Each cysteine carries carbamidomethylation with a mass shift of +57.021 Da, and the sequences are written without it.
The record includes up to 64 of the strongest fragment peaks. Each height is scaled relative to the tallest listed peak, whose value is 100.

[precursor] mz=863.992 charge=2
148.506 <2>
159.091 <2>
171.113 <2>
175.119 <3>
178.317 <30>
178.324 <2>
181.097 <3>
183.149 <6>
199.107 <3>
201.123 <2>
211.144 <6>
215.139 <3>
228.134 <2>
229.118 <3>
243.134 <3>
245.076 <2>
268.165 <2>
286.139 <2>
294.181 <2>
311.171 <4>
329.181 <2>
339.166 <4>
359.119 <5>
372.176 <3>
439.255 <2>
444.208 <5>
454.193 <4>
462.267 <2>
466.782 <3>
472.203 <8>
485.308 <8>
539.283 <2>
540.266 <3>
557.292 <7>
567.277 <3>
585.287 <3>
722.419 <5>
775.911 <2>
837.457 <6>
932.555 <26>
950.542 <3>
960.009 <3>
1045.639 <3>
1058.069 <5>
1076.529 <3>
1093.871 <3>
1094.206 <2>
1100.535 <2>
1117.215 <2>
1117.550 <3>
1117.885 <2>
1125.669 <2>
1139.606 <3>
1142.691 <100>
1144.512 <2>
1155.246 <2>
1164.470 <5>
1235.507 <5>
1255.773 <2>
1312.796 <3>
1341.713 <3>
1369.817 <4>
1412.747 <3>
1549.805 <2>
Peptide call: LDEGGLPLPIFISSIR
Reliability: 99%
PTMs: none | Calculated mass: 1725.9665 Da | Share of listed intensity explained: 60% | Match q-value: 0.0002
Peaks accounted for:
175.12	y1 +R
462.27	y4 +SSI
722.42	y6 +FI
932.56	y8 +PI
466.78	y8^2
1045.64	y9 +L
1142.69	y10 +P
1255.77	y11 +L
1312.80	y12 +G
1369.82	y13 +G
229.12	b2 +LD
472.20	b5 +EGG
585.29	b6 +L
1125.67	y10-NH3
454.19	b5-H2O
567.28	b6-H2O
201.12	a2
444.21	a5
557.29	a6
171.11	internal-GL
183.15	internal-LP-CO
211.14	internal-LP
228.13	internal-GGL
245.08	internal-DE
268.17	internal-GLP
359.12	internal-DEGG
Probably mixed in: GDPTLEELLAGCYRPQSAEDPVGALQHAYDLLGASHPLQK/5 at m/z 864.23, with y4 485.31, y8 837.46, y9 950.54, y12 1341.71, y13 1412.75, y14 1549.81

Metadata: Protein digestion was performed with trypsin. Note that fragmentation was by HCD.